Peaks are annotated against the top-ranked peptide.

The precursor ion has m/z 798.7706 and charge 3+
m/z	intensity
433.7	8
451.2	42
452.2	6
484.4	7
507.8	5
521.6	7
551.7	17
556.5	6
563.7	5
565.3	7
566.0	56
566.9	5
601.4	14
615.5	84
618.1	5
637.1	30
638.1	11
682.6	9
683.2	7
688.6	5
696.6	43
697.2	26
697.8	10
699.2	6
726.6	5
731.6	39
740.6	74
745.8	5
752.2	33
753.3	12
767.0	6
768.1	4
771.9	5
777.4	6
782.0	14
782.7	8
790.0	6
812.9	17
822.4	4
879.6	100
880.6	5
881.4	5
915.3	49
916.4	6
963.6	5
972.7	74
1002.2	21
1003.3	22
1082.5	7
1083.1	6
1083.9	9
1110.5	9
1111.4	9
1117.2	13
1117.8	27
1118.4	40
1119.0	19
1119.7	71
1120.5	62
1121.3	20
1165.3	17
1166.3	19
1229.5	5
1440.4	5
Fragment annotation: b(2)++ at 433.7, y(1) at 451.2, y(1) isotope at 452.2, y(2) at 566.0, y(2) isotope at 566.9, b(5)++ at 615.5, y(3) at 637.1, y(3) isotope at 638.1, b(6)++ at 696.6, b(7)++ at 740.6, y(4) at 752.2, y(4) isotope at 753.3, b(8)-H2O++ at 812.9, b(9)++ at 879.6, y(5) at 915.3, y(5) isotope at 916.4, b(11)++ at 972.7, y(6) at 1002.2, y(7) at 1165.3, b(5) at 1229.5
ID: [+304.2071]-K[+304.2071]ETYVYSYDADK[+304.2071]
Confidence in the match: 99%
Calculated mass: 2393.2936 Da
Error: -1.5 ppm
Explained intensity: 54%
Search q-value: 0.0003
Stretches of unproven order: K1-E2, T3-V5

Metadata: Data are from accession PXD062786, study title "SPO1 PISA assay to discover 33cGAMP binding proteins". Sample origin: Bacillus phage SPO1. Experimental condition: material: phage-infected cell lysate; extract: soluble protein after heat treatment (PISA); multiplexed conditions: buffer control, 3′3′-cGAMP 200 µM, 3′3′-cGG 200 µM; heat gradient 48–58 °C. Protease for the digest: trypsin. Setup: Orbitrap Eclipse, CID. Low-resolution MS/MS; allow 0.5 m/z on fragment masses.